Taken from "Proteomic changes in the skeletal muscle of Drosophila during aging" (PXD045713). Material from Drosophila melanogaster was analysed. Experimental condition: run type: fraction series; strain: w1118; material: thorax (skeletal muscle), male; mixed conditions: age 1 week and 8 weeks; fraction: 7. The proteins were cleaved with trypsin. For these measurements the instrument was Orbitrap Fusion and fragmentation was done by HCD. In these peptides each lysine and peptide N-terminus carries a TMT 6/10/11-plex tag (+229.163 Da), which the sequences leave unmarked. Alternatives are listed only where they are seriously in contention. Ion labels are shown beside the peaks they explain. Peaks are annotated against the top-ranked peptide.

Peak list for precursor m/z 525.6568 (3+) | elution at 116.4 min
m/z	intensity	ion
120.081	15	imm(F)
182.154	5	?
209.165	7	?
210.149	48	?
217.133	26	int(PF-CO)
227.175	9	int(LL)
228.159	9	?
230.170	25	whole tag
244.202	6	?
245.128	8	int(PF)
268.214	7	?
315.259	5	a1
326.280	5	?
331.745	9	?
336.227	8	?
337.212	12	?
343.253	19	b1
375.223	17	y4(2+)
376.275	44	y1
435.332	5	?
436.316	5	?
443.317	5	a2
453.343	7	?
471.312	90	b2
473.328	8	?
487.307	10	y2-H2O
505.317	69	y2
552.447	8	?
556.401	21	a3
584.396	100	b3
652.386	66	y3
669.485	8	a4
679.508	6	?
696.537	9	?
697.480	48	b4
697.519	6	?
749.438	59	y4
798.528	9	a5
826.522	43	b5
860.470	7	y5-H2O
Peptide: LQLLEPFEK
P(correct): 0.99
Modified residues: only the fixed ones
Monoisotopic mass: 1573.9485 Da
Matched intensity: 81%
Cleavages seen: 8 of 8
Protein: Aconitate hydratase, mitochondrial (mAcon2, Q8T4D6)
Organism: Drosophila melanogaster
Order not shown by the fragments: none